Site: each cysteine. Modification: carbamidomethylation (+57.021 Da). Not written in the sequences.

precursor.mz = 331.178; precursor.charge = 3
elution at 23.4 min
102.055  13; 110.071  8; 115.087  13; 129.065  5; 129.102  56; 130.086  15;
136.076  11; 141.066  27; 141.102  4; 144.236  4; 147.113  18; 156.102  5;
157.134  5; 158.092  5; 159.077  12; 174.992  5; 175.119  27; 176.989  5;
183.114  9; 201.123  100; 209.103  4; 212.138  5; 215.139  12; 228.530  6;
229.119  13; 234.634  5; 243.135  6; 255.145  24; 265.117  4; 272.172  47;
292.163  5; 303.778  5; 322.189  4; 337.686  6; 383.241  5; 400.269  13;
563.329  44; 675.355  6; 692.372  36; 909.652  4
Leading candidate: ADLEYKPR (firm)
Molecular formula: C44H70N12O14
Calculated mass: 990.5134 Da
Share of listed intensity explained: 40%
Bond coverage: 5 of 7
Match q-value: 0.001
Protein's organism: Drosophila melanogaster
Precursor neutral mass: 990.512 Da
Peak labels: imm. E 102.055, imm. Y 136.076, y1-NH3 158.092, a2 159.077, y1 175.119, y2-NH3 255.145, y2 272.172, y5-H2O^2 337.686, y3-NH3 383.241, y3 400.269, y4 563.329, y5 692.372

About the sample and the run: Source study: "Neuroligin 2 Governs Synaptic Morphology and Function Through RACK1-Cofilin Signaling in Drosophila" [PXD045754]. The material is from Drosophila melanogaster. Sample conditions: extract: affinity pull-down. Proteins were cut into peptides with trypsin. Data were collected with HCD fragmentation on Q Exactive.